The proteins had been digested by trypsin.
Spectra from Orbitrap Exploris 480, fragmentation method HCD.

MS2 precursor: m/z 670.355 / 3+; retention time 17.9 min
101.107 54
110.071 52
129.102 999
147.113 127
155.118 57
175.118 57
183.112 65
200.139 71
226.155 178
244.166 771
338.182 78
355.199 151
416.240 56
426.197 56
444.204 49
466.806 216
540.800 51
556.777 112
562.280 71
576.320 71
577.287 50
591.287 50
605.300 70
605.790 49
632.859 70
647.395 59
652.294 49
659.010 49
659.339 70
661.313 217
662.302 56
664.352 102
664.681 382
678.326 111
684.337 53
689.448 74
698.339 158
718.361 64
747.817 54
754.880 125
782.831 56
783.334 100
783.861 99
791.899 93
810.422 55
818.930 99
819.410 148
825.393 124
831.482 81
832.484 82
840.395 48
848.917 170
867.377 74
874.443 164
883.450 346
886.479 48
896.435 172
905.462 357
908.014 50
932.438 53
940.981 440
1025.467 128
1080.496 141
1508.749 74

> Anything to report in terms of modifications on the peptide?
No, nothing to report.

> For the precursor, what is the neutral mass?
2008.043 Da, from (m/z − 1.00728) × 3.

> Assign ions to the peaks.
147.11 = y(1) +K | 244.17 = y(2) +P | 718.36 = y(12)^2+ | 791.90 = y(13)^2+ +F | 848.92 = y(14)^2+ +N | 905.46 = y(15)^2+ +L | 940.98 = y(16)^2+ +A | 200.14 = b(2) +KA | 562.28 = b(9)^2+ | 605.79 = b(10)^2+ +S | 698.34 = b(12)^2+ +NA | 1508.75 = b(13) +L | 754.88 = b(13)^2+ | 818.93 = b(14)^2+ +K | 883.45 = b(15)^2+ +E | 129.10 = y(1)-18 | 226.16 = y(2)-18 | 355.20 = y(3)-18 | 840.40 = y(14)-17^2+ | 183.11 = b(2)-17 | 810.42 = b(14)-17^2+ | 874.44 = b(15)-18^2+ | 101.11 = a(1) | 664.35 = prec-18^3+ | 664.68 = prec-17^3+

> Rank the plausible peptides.
KALNFYRDDSNALKEPK 0.99

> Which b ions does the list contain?
b2, b9, b10, b12, b13, b14 and b15.